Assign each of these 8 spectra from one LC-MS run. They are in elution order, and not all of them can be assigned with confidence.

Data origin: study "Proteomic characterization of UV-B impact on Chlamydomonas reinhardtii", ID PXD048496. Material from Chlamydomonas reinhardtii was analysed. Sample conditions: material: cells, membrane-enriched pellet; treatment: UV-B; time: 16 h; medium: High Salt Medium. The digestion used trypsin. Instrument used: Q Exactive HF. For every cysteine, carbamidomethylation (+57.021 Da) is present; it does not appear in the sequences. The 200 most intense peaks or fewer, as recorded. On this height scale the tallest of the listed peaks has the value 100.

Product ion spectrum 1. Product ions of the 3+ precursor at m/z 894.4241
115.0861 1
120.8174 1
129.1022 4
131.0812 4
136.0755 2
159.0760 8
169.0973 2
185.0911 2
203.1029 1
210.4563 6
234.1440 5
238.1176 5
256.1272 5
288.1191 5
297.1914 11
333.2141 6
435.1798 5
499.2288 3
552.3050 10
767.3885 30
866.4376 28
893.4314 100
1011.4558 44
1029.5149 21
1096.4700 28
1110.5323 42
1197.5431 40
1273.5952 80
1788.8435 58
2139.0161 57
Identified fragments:
- 234.1440: y2
- 333.2141: y3
- 767.3885: y7
- 1011.4558: y9
- 1110.5323: y10
- 1273.5952: y11
- 2139.0161: y20
- 159.0760: b2
- 288.1191: b3
- 129.1022: y1-18
- 131.0812: a2
- 169.0973: internal-AP
- 185.0911: internal-PS
- 238.1176: internal-PSA-18
- 256.1272: internal-PSA
- 297.1914: internal-PAK
- 136.0755: imm Y
Best hit: SAEPSAPAKPAGSQEYVEDSEFAVSK
Reliability: probable
Chemical formula: C116H177N29O44
Monoisotopic mass: 2680.2504 Da
Protein's organism: Chlamydomonas reinhardtii

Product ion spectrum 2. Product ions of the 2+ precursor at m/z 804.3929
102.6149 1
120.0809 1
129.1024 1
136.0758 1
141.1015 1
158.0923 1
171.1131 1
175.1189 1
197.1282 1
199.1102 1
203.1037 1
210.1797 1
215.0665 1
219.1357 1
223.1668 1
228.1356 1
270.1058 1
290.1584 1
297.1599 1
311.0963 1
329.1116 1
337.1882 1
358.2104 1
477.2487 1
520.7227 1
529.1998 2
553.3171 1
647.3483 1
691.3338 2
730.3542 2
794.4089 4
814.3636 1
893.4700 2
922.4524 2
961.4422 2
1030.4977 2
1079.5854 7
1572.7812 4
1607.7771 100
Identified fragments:
- 175.1189: y1
- 477.2487: y5
- 647.3483: y7
- 794.4089: y8
- 893.4700: y9
- 1079.5854: y11
- 529.1998: b5
- 814.3636: b8
- 961.4422: b9
- 158.0923: y1-17
- 1607.7771: parent
- 120.0809: imm F
Best hit: (+27.99)-GGRDDSVVFVAGSTGR
Reliability: outside chance

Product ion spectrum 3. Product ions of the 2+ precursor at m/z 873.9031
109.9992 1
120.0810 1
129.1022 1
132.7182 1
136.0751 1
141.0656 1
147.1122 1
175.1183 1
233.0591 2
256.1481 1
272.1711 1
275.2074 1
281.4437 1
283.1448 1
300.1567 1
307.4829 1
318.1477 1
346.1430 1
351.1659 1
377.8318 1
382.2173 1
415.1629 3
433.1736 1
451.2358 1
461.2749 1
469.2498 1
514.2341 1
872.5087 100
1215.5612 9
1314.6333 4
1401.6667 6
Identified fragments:
- 147.1122: y1
- 275.2074: y2
- 461.2749: y4
- 1215.5612: y10
- 1314.6333: y11
- 1401.6667: y12
- 233.0591: b2
- 346.1430: b3
- 433.1736: b4
- 129.1022: y1-18
- 415.1629: b4-18
- 514.2341: b5-18
- 318.1477: a3
- 120.0810: imm F
- 136.0751: imm Y
Best hit: (+27.99)-GM(+15.99)LSVYNSFNEADKK
Reliability: uncertain

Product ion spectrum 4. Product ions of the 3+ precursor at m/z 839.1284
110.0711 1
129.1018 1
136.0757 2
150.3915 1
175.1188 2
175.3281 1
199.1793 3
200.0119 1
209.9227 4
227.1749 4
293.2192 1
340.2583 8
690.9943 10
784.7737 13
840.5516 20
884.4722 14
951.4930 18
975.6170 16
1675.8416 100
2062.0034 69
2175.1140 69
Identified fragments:
- 175.1188: y1
- 2175.1140: y20
- 227.1749: b2
- 340.2583: b3
- 199.1793: a2
- 110.0711: imm H
Best hit: LLIIAEADHAAVPLAEREDLQAR isolated at M+1
Reliability: uncertain

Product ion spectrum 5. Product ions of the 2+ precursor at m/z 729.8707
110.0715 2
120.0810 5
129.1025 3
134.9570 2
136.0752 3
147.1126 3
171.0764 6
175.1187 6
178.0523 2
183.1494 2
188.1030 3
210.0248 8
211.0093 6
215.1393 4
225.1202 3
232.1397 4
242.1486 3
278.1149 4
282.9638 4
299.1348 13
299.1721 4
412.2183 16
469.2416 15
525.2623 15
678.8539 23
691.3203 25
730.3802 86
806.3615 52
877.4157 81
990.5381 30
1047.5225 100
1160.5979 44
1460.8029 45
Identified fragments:
- 175.1187: y1
- 232.1397: y2
- 691.3203: y6
- 877.4157: y8
- 1047.5225: y10
- 1160.5979: y11
- 171.0764: b2
- 299.1348: b3
- 412.2183: b4
- 469.2416: b5
- 242.1486: internal-QL
- 299.1721: internal-QLG
Best hit: (+27.99)-AAQLGLSVACVEGR
Reliability: probable
Chemical formula: C60H103N19O21S
Monoisotopic mass: 1457.7297 Da
Protein's organism: Chlamydomonas reinhardtii

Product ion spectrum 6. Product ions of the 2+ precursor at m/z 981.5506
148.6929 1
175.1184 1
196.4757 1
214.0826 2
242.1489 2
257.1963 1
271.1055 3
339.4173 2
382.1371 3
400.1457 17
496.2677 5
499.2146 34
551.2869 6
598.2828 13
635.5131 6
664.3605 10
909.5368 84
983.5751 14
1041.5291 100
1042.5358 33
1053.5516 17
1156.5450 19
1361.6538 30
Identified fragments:
- 909.5368: y9
- 214.0826: b2
- 271.1055: b3
- 400.1457: b4
- 499.2146: b5
- 598.2828: b6
- 1053.5516: b10
- 382.1371: b4-18
Best hit: (+27.99)-ANGEVVVDKIPAGPDLIVK
Reliability: outside chance

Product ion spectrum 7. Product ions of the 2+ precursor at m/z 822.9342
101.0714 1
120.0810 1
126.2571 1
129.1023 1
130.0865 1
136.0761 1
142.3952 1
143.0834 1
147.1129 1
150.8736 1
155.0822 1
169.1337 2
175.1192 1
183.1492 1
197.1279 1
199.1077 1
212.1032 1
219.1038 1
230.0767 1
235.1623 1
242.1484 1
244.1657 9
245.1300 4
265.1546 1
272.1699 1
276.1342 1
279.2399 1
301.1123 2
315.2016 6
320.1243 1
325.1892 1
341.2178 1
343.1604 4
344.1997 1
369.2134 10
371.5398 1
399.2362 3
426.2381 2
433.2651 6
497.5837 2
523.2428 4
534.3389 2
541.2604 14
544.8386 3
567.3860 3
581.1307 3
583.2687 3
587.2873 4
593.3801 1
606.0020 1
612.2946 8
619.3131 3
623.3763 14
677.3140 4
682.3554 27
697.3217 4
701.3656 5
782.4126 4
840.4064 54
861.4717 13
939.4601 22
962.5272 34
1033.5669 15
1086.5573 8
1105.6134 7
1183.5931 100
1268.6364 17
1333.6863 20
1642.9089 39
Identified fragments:
- 147.1129: y1
- 244.1657: y2
- 315.2016: y3
- 861.4717: y8
- 962.5272: y9
- 1033.5669: y10
- 1333.6863: y14
- 199.1077: b2
- 369.2134: b4
- 426.2381: b5
- 541.2604: b6
- 612.2946: b7
- 129.1023: y1-18
- 130.0865: y1-17
- 523.2428: b6-18
- 341.2178: a4
- 230.0767: internal-GGD
- 301.1123: internal-GGDA
- 343.1604: internal-LGGD
- 101.0714: imm Q
- 120.0810: imm F
Best hit: (+27.99)-GLLGGDAATGTFQLAPK
Reliability: probable
Chemical formula: C73H117N19O24
Monoisotopic mass: 1643.8519 Da
Protein's organism: Chlamydomonas reinhardtii

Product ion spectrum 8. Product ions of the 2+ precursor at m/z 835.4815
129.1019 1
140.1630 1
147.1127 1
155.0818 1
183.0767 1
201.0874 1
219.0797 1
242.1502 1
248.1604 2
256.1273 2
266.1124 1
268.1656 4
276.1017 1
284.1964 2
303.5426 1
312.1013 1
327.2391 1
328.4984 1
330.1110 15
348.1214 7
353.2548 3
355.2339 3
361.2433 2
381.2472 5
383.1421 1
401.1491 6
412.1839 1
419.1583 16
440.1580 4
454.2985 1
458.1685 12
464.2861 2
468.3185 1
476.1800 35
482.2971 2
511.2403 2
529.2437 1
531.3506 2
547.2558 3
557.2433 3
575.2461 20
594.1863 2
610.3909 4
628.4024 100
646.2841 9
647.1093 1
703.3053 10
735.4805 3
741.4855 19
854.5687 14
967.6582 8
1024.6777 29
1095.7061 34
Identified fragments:
- 147.1127: y1
- 248.1604: y2
- 361.2433: y3
- 531.3506: y5
- 628.4024: y6
- 741.4855: y7
- 854.5687: y8
- 967.6582: y9
- 1024.6777: y10
- 1095.7061: y11
- 201.0874: b2
- 348.1214: b3
- 419.1583: b4
- 476.1800: b5
- 575.2461: b6
- 646.2841: b7
- 703.3053: b8
- 129.1019: y1-18
- 610.3909: y6-18
- 183.0767: b2-18
- 330.1110: b3-18
- 401.1491: b4-18
- 412.1839: b5-64
- 458.1685: b5-18
- 557.2433: b6-18
- 547.2558: a6
- 155.0818: internal-PG
- 219.0797: internal-AM(+15.99)
- 242.1502: internal-AGI
- 268.1656: internal-IPG
- 276.1017: internal-M(+15.99)AG
- 284.1964: internal-GIL
- 355.2339: internal-AGIL
- 381.2472: internal-LIPG
- 482.2971: internal-PGLLT
Best hit: (+27.99)-TAM(+15.99)AGVAGILIPGLLTK
Reliability: probable
Chemical formula: C75H132N18O22S
Monoisotopic mass: 1668.9484 Da
Protein's organism: Chlamydomonas reinhardtii